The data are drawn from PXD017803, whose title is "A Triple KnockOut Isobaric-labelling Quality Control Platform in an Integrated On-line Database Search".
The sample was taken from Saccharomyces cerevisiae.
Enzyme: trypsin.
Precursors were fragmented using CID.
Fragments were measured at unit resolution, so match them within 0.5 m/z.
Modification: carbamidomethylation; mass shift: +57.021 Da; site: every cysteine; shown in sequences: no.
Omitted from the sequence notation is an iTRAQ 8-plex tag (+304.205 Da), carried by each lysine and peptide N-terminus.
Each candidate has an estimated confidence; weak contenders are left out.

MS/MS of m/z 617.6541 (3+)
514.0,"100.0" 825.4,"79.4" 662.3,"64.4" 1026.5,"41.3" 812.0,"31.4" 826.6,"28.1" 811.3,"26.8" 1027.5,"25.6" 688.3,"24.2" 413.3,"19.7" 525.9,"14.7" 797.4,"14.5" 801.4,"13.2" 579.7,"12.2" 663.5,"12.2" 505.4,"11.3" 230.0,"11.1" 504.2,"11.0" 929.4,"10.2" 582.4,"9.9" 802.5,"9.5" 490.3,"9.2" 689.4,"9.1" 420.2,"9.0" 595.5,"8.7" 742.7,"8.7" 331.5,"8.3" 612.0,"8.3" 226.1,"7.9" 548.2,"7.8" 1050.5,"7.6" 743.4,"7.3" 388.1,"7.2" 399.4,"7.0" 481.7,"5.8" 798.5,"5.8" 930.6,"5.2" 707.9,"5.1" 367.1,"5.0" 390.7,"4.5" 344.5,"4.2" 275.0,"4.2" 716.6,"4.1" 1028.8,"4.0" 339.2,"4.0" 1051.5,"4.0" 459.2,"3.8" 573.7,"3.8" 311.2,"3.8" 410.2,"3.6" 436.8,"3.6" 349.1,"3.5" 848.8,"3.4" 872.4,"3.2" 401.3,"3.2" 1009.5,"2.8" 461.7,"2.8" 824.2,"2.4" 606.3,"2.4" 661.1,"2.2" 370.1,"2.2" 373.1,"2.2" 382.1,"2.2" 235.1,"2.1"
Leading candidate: DQNYPGAIAIHHPN
Assignment confidence: secure
PTMs: only the fixed ones | Molecular formula: C75[13C]7H123N24[15N]O24 | Explained intensity: 70% | Cleavages seen: 11 of 13 | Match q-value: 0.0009 | Protein match: Protease 1 (P15636) | Organism: Achromobacter lyticus | Measured neutral mass: 1849.940 Da
Peaks accounted for: 230.0 y(2), 349.1 y(3)-H2O, 367.1 y(3), 401.3 y(7)^2, 413.3 b(4)^2, 420.2 b(1), 436.8 y(8)^2, 490.3 b(6)^2, 504.2 y(4), 514.0 y(10)^2, 525.9 b(7)^2, 548.2 b(2), 582.4 b(8)^2, 595.5 y(11)^2, 612.0 p-H2O^3, 662.3 b(3), 688.3 y(6), 689.4 y(6) isotope, 742.7 b(11)^2, 801.4 y(7), 811.3 b(12)^2, 825.4 b(4), 872.4 y(8), 929.4 y(9), 930.6 y(9) isotope, 1009.5 y(10)-NH3, 1026.5 y(10), 1027.5 y(10) isotope, 1050.5 b(7), 1051.5 b(7) isotope